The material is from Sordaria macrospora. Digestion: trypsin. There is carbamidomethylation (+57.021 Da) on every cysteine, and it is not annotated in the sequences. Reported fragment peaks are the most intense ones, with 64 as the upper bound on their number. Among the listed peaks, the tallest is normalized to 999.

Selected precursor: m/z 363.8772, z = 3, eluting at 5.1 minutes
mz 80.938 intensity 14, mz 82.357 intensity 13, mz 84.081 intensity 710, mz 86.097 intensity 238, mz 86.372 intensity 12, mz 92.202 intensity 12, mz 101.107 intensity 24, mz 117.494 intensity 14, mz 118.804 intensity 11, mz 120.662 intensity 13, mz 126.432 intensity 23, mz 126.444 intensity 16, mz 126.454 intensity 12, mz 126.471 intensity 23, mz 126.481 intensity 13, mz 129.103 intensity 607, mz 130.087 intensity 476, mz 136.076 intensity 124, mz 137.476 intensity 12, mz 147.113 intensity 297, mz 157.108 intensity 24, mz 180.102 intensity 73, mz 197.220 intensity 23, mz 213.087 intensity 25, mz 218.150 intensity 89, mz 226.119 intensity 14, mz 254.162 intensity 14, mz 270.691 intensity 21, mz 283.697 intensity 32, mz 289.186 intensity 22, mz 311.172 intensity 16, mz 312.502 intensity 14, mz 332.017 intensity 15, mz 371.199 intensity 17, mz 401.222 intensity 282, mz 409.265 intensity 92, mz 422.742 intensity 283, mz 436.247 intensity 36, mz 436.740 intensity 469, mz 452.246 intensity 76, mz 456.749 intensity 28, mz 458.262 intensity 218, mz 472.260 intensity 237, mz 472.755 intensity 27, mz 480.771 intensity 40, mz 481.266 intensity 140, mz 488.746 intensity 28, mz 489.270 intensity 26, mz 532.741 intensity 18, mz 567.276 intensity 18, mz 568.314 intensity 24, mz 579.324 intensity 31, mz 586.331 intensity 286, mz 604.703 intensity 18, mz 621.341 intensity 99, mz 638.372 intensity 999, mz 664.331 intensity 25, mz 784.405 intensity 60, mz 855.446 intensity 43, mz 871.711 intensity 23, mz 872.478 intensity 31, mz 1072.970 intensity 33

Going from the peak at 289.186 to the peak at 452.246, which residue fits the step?
Gap: 163.060 | Match: tyrosine (Y) | Residue mass: 163.063

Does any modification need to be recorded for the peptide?
No.

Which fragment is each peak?
84.081 K-NH3 immonium
86.097 L/I immonium
101.107 K immonium
129.103 y1-H2O
130.087 y1-NH3
136.076 Y immonium
147.113 y1
157.108 b2^2
213.087 internal PD
218.150 y2
289.186 y3
401.222 b6^2
409.265 b3-NH3
436.740 b7^2
452.246 y4
472.260 b8^2
567.276 y5
621.341 b5-NH3
638.372 b5
664.331 y6
784.405 b6-NH3
855.446 b7-NH3
872.478 b7

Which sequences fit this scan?
RRLPDYAAK
Probability: 0.99

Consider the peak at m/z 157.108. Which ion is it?
m/z 157.108 corresponds to b2^2, i.e. the first 2 residues (RR), charge 2+.

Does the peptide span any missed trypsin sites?
Cleavage was missed after R1 and R2, for a total of 2.